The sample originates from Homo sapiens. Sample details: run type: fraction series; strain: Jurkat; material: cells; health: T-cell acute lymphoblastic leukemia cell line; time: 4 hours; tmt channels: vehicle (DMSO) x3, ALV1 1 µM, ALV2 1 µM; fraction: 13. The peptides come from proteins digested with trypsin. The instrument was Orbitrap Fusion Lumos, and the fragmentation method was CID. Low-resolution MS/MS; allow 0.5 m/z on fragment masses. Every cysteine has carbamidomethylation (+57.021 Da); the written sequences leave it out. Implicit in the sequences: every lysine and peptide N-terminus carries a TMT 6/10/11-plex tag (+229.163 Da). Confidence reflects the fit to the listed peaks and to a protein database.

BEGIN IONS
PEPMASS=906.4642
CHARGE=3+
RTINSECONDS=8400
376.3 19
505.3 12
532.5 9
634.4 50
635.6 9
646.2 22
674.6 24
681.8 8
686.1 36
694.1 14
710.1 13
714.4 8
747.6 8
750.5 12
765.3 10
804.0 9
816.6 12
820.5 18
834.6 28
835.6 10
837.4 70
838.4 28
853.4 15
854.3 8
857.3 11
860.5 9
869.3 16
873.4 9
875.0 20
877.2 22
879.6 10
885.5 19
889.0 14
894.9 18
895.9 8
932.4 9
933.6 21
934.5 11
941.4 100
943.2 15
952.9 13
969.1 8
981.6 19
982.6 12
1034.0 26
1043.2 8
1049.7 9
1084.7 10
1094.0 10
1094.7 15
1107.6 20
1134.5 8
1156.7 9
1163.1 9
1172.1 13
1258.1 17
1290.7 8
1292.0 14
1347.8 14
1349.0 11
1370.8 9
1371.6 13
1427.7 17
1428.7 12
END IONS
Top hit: QM(+15.99)NMSPPPGNAGPVIM(+15.99)SIEEK [likely, 70%] / QMNM(+15.99)SPPPGNAGPVIM(+15.99)SIEEK [long shot, 25%]
Peak assignments for the leading candidate: 376.3 -> y1, 634.4 -> y3, 747.6 -> y4, 834.6 -> y5, 981.6 -> y6, 1094.7 -> y7, 1290.7 -> y9, 646.2 -> y9++, 1347.8 -> y10, 674.6 -> y10++, 710.1 -> y11++, 941.4 -> y16++, 750.5 -> b4, 837.4 -> b5, 1370.8 -> b11, 686.1 -> b11++, 1427.7 -> b12, 714.4 -> b12++, 869.3 -> b15++, 816.6 -> y5-H2O, 820.5 -> b5-NH3, 933.6 -> b16-H2O++, 505.3 -> y2 or b2, 635.6 -> y3 13C, 835.6 -> y5 13C, 838.4 -> b5 13C, 982.6 -> y6 13C, 1349.0 -> y10 13C, 1428.7 -> b12 13C